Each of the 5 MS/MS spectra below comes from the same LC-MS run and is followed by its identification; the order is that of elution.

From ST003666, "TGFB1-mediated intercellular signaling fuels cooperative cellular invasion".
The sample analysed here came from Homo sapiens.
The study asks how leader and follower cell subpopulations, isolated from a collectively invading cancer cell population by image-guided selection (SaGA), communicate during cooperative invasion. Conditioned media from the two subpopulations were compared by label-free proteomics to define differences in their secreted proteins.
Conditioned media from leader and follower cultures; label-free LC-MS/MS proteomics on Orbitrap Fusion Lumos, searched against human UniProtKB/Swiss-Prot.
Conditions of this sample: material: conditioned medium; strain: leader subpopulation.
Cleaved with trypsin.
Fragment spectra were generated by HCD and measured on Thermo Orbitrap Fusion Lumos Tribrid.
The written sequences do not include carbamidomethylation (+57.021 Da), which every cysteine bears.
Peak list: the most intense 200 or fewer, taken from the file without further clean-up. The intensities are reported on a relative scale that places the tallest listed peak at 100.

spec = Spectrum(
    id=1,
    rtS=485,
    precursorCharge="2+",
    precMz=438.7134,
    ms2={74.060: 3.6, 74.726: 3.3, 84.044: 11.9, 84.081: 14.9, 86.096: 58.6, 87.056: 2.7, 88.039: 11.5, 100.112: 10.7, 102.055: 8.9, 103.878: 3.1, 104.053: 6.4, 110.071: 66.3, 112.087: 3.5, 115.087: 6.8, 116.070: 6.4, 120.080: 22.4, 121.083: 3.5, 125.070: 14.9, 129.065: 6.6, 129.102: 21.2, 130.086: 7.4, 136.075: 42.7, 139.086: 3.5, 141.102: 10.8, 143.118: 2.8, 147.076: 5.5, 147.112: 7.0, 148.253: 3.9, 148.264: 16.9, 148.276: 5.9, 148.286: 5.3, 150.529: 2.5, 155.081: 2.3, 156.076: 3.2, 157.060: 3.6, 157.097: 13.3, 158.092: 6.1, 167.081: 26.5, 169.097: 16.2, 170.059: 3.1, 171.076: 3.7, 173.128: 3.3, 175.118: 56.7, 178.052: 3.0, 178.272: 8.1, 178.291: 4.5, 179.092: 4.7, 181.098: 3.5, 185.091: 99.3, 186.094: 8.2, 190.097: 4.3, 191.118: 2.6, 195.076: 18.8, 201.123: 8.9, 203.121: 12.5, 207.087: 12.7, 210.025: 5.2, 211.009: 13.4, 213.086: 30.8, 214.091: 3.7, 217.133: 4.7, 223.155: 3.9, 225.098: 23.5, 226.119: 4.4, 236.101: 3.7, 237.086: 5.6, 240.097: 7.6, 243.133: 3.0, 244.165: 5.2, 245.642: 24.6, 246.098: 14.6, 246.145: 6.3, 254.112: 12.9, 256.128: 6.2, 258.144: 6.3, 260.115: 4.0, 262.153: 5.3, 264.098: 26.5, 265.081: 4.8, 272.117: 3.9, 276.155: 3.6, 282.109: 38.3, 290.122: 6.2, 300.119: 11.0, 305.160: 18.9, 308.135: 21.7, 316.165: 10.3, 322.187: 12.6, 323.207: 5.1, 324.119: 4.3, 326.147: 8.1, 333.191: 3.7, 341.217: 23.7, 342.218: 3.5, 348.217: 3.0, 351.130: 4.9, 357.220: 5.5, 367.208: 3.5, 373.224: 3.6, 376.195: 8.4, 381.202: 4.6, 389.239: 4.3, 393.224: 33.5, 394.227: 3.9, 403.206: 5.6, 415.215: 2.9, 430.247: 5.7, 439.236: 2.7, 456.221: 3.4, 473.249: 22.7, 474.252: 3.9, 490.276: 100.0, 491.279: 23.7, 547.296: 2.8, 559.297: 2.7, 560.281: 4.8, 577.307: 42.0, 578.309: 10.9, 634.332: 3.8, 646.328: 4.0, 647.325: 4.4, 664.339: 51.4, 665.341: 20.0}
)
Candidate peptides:
- DPSSPAFR	firm, 99%
Molecular formula: C38H57N11O13 | Calculated mass: 875.4137 Da | Share of listed intensity explained: 50% | Bonds covered: 7 of 7 | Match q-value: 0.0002 | Source protein: Thrombospondin-1 (THBS1, P07996) | Residues: 53-60 | Order not shown by the fragments: none
Peaks accounted for: y4 (490.276); a2 (185.091); y1 (175.118); y6 (664.339); y5 (577.307); b3-H2O (282.109); y3 (393.224); b2 (213.086); y4++ (245.642); y4 13C (491.279); y4-NH3 (473.249); immonium F (120.080); y6 13C (665.341); y2-NH3 (305.160); b2-H2O (195.076); internal PA (169.097); y2 (322.187); a1 (88.039); b3 (300.119); y5 13C (578.309); internal PA-CO (141.102); internal PAF (316.165); y3-NH3 (376.195); a2 13C (186.094); y4++ 13C (246.145); internal SPA (256.128); y1-NH3 (158.092); y5-NH3 (560.281); y7++ (381.202); y6-H2O (646.328); y3 13C (394.227); y4-NH3 13C (474.252); b2 13C (214.091); immonium R-NH3 (112.087); immonium F 13C (121.083); y5-H2O (559.297)

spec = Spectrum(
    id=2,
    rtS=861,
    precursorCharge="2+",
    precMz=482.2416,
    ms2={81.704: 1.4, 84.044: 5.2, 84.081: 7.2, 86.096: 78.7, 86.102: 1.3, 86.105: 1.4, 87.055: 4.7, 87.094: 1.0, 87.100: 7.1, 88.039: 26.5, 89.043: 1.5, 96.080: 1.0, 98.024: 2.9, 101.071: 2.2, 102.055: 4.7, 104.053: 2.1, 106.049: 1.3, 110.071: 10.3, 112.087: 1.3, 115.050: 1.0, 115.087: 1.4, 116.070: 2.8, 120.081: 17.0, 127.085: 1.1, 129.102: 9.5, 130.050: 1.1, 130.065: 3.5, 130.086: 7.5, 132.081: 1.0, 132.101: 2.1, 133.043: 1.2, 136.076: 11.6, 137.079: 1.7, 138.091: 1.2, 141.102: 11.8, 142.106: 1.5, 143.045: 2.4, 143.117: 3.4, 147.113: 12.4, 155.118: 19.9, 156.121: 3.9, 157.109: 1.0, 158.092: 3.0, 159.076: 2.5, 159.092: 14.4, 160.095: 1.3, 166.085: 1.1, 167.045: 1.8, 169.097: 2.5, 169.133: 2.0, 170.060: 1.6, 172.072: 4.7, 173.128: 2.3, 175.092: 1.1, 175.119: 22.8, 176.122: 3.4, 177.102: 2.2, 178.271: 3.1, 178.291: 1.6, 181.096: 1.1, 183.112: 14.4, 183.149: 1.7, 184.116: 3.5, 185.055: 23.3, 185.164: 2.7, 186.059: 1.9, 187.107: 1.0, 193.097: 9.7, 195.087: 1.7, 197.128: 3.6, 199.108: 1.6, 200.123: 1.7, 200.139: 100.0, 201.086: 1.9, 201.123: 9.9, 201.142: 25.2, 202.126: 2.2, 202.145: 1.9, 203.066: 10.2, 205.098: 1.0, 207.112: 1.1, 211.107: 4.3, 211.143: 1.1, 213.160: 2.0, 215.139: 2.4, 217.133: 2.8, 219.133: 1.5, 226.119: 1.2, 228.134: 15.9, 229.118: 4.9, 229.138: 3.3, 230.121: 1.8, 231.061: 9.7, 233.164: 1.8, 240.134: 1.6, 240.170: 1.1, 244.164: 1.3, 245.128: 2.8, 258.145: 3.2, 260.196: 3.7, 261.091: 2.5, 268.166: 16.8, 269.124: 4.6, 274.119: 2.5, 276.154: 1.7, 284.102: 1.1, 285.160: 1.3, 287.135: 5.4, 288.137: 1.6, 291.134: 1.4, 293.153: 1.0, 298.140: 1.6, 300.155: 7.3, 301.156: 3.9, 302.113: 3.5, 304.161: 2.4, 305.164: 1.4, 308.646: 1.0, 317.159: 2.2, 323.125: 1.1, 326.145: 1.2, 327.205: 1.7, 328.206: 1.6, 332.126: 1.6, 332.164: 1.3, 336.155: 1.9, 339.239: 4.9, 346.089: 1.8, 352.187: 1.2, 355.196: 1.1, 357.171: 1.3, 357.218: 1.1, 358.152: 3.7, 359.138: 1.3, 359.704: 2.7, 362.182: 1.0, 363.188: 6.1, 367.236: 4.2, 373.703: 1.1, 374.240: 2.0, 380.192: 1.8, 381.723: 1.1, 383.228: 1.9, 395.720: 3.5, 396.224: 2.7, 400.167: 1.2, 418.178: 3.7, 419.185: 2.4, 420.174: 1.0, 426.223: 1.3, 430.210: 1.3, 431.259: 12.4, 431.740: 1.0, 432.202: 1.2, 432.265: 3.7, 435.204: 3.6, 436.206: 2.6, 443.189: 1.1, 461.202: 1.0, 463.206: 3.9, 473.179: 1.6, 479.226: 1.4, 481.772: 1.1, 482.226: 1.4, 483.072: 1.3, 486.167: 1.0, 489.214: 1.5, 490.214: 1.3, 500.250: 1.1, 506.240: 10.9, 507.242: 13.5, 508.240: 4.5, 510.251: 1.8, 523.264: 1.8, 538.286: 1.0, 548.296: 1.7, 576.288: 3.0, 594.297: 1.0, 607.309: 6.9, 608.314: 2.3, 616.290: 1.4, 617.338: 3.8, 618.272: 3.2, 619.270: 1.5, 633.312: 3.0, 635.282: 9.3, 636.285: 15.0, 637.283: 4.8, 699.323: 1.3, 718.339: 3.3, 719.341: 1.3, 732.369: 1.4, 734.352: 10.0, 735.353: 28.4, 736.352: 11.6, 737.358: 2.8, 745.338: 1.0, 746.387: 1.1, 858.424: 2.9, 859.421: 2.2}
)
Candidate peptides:
- NLEPFSEK	good, 90%
Molecular formula: C43H66N10O15 | Calculated mass: 962.4709 Da | Share of listed intensity explained: 34% | Bonds covered: 6 of 7 | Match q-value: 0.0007 | Source protein: Protein-glutamine gamma-glutamyltransferase 2 (TGM2, P21980) | Residues: 533-540 | Order not shown by the fragments: N1-L2
Peaks accounted for: a2 (200.139); immonium L/I (86.096); a2 13C (201.142); immonium F (120.081); b2 (228.134); y1 (147.113); y1-H2O (129.102); y1-NH3 (130.086); immonium K-NH3 (84.081); y5 (607.309); y3 (363.188); immonium E-H2O (84.044); a1 (87.055); immonium E (102.055); b2-NH3 (211.107); b2 13C (229.138); y6-H2O (718.339); y2-H2O (258.145); y5++ (304.161); y5 13C (608.314); a2 13C2 (202.145); y4 (510.251); y2 (276.154); b3 (357.171); y6-H2O 13C (719.341); internal EPFS (461.202)

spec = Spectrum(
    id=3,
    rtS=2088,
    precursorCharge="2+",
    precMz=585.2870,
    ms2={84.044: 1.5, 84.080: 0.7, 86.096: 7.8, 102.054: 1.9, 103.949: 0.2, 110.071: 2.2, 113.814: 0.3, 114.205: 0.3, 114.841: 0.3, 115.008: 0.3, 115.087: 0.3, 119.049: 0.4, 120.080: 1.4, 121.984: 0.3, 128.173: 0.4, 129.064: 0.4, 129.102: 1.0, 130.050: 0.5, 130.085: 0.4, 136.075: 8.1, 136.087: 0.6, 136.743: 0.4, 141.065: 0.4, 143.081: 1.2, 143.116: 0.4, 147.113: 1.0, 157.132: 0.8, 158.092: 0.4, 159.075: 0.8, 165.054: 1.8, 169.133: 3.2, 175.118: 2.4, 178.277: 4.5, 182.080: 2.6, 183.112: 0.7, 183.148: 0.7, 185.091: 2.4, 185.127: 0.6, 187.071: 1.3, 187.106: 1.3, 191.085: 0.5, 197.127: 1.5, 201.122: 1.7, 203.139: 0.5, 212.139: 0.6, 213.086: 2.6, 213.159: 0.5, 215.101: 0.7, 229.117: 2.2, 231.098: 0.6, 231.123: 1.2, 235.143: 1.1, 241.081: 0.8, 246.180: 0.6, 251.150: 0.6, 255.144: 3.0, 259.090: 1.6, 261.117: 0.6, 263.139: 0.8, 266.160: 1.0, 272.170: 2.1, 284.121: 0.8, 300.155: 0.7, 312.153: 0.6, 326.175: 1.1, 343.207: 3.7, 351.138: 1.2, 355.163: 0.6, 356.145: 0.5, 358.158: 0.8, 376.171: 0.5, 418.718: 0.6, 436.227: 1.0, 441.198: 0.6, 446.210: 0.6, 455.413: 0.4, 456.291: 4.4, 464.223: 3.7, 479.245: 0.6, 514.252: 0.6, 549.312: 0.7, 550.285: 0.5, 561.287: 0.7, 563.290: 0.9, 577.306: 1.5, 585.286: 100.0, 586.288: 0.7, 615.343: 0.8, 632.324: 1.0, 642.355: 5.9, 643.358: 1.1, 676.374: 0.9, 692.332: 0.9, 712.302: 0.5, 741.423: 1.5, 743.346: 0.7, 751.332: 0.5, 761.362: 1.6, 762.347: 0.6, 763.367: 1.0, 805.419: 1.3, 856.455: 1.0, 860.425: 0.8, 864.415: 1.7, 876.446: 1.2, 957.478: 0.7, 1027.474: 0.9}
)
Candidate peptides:
- PDPVEAGEEVK	good, 90%
Molecular formula: C50H80N12O20 | Calculated mass: 1168.5612 Da | Share of listed intensity explained: 51% | Bonds covered: 7 of 10 | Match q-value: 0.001 | Source protein: Protein-glutamine gamma-glutamyltransferase 2 (TGM2, P21980) | Residues: 639-649 | Order not shown by the fragments: P1-D2, G7-E9
Peaks accounted for: parent++ (585.286); b2 (213.086); a2 (185.091); immonium E (102.054); y7 (761.362); immonium E-H2O (84.044); y1 (147.113); y1-H2O (129.102); y6 (632.324); y8 (860.425); y5 (561.287); y7-H2O (743.346); y9 (957.478); immonium K-NH3 (84.080); y9++ (479.245); y2 (246.180); y1-NH3 (130.085)

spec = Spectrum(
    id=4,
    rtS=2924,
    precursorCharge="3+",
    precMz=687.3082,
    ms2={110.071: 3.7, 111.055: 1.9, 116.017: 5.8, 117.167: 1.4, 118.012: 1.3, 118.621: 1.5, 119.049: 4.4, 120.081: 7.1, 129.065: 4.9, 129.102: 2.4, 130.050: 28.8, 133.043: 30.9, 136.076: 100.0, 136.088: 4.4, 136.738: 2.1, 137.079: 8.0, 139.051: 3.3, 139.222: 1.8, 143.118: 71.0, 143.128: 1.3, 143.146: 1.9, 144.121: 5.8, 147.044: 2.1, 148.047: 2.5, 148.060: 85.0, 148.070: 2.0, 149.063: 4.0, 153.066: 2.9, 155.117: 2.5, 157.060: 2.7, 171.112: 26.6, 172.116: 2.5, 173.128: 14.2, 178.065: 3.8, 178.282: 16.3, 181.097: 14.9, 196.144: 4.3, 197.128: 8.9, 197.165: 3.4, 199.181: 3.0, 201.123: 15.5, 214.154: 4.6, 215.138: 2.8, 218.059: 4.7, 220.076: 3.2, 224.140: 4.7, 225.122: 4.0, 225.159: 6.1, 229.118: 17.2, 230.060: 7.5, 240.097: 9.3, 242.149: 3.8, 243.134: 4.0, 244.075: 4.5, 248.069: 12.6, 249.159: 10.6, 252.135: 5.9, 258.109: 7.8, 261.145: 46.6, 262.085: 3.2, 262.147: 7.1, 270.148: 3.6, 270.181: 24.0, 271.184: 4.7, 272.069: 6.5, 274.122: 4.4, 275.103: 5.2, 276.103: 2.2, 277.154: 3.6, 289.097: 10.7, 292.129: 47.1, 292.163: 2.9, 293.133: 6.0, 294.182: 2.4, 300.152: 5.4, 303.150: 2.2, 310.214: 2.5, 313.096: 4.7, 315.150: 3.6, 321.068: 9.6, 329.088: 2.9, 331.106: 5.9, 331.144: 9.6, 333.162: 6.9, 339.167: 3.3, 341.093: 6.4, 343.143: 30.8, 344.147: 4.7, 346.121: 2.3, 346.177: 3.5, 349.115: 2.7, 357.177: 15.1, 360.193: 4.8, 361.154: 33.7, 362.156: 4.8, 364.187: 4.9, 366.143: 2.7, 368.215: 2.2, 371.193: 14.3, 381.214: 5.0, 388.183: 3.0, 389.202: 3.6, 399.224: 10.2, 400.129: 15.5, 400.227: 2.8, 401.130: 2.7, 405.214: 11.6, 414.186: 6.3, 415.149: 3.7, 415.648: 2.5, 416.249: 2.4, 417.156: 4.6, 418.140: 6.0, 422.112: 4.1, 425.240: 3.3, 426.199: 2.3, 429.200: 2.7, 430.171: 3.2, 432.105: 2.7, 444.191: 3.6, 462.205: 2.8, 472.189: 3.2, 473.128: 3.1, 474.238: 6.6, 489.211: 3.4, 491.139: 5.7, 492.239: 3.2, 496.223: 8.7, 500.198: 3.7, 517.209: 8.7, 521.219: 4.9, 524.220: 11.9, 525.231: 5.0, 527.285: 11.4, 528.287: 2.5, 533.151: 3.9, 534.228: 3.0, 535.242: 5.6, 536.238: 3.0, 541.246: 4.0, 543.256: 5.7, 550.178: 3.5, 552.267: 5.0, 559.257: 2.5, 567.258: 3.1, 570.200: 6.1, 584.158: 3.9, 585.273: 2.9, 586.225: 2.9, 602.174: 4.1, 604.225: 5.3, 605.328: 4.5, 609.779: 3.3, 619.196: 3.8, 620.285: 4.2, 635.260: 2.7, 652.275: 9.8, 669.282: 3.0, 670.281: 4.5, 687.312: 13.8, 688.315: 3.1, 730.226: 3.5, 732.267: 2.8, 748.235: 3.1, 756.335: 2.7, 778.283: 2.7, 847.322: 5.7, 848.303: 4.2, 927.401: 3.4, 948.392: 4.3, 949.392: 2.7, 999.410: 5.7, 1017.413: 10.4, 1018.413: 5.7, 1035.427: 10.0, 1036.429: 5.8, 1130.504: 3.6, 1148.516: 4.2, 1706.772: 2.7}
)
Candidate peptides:
- GIVEQCCTSICSLYQLE	firm, 99%
Molecular formula: C85H138N22O31S3 | Calculated mass: 2058.9060 Da | Share of listed intensity explained: 69% | Bonds covered: 11 of 16 | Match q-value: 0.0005 | Source protein: Insulin (INS, P01308) | Residues: 90-106 | Order not shown by the fragments: G1-I2, C6-T8, C11-L13
Peaks accounted for: immonium Y (136.076); y1 (148.060); a2 (143.118); internal YQ (292.129); y2 (261.145); internal SIC (361.154); immonium C(cam) (133.043); internal SIC-H2O (343.143); y1-H2O (130.050); b2 (171.112); b3 (270.181); internal VE (229.118); internal SI (201.123); internal EQC-H2O (400.129); internal VEQ (357.177); y3-H2O (371.193); internal SI-CO (173.128); parent+++ (687.312); internal CS (248.069); internal CSLY (524.220); internal LYQ (405.214); b5 (527.285); internal QC (289.097); internal LY-CO (249.159); b9-H2O (1017.413); b4 (399.224); b9 (1035.427); internal CC (321.068); internal EQ-H2O (240.097); internal VEQC (517.209); immonium Y 13C (137.079); internal EQ (258.109); internal CS-H2O (230.060); y2 13C (262.147); internal ICSL (474.238); internal EQC (418.140); internal YQ 13C (293.133); internal CTS-H2O (331.106); b9 13C (1036.429); a2 13C (144.121); b9-H2O 13C (1018.413); y4-NH3 (535.242); b4-H2O (381.214); y4 (552.267); internal SLY (364.187); internal SIC 13C (362.156); b3 13C (271.184); internal SIC-H2O 13C (344.147); internal QL-CO (214.154); internal CT-H2O (244.075); b6-NH3 (670.281); internal IC (274.122); b8 (948.392); b10 (1148.516); y1 13C (149.063); y2-H2O (243.134); internal QL (242.149); b10-H2O (1130.504); internal LY (277.154); y3 (389.202); internal QCCT (550.178); internal SLY-H2O (346.177); internal VEQ-H2O (339.167); internal CT (262.085); internal CS-CO (220.076); internal CTSI (462.205); b4 13C (400.227); internal CTS (349.115); internal EQC-H2O 13C (401.130); b8 13C (949.392); b5 13C (528.287); b2 13C (172.116)

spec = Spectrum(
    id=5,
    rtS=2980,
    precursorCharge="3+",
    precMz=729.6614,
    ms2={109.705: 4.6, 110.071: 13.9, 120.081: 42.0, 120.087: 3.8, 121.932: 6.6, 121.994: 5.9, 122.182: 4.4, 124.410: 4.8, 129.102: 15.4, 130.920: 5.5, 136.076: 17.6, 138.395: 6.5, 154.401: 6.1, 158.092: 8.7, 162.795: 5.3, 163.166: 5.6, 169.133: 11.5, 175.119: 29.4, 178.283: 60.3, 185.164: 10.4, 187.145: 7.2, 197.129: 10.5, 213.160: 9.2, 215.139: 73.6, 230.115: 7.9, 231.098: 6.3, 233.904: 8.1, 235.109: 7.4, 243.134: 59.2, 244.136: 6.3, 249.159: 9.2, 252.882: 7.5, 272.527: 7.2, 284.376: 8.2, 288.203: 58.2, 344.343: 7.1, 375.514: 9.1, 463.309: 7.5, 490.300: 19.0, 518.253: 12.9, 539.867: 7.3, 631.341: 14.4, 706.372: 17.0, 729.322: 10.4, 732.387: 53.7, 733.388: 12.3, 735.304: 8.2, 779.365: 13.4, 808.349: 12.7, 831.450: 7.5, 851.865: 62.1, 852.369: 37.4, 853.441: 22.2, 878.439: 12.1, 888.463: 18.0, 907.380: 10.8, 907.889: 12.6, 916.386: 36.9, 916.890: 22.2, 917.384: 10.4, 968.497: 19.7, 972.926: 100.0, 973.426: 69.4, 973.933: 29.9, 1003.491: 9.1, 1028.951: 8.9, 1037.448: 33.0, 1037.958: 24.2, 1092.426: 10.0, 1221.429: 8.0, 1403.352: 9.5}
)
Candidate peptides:
- IEIESFYEGEDFSETLTR + a sodium ion in place of a proton (+21.982 Da) (site open)	good, 90%
Source protein: Endoplasmic reticulum chaperone BiP (HSPA5, P11021) | Residues: 307-324
Peaks accounted for: y16++ (972.926); a2 (215.139); y16++ 13C (973.426); y14++ (851.865); b2 (243.134); immonium F (120.081); y14++ 13C (852.369); y15++ (916.386); y17++ (1037.448); y16++ 13C2 (973.933); y1 (175.119); y17++ 13C (1037.958); y7 (853.441); y15++ 13C (916.890); y4 (490.300); immonium Y (136.076); y6 (706.372); y13++ (808.349); y15-H2O++ 13C (907.889); y15-H2O++ (907.380); y15++ 13C2 (917.384); y1-NH3 (158.092); internal SF (235.109); b2 13C (244.136); internal ET (231.098)